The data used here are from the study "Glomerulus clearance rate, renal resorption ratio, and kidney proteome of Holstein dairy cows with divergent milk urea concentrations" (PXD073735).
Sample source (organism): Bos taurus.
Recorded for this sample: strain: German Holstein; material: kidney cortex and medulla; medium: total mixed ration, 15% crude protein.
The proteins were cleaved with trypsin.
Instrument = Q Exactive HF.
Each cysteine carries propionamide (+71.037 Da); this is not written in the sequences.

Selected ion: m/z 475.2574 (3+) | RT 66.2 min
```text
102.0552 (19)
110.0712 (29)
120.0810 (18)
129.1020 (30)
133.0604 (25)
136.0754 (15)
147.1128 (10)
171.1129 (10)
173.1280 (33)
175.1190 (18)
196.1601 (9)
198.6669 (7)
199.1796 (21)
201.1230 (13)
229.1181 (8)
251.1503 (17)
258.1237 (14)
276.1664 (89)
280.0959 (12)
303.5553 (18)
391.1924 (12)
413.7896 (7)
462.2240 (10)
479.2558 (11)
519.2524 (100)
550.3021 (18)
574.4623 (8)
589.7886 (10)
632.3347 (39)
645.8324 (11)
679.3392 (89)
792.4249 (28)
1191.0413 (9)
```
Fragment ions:
- 102.0552: immonium E
- 110.0712: immonium H
- 171.1129: internal VA
- 175.1190: y(1)
- 201.1230: internal EV-CO
- 229.1181: internal EV
- 251.1503: b(2)
- 276.1664: y(2)
- 391.1924: y(3)
- 479.2558: b(4)
- 519.2524: y(5)
- 550.3021: b(5)
- 632.3347: y(6)
- 679.3392: b(6)
- 792.4249: b(7)
Matches: {"HLEVAEILGADTR": "99%"}
Formula: C61H102N18O21
Monoisotopic mass: 1422.7467 Da
Precursor mass error: +2.6 ppm
Matched intensity: 65%
From protein: Hydroxyacid-oxoacid transhydrogenase, mitochondrial (ADHFE1, A6QP15)
Location: 379-391
Taxon: Bos taurus
Precursor neutral mass: 1422.750 Da
Residues whose order the peaks leave open: H1-L2, E3-V4, G9-A10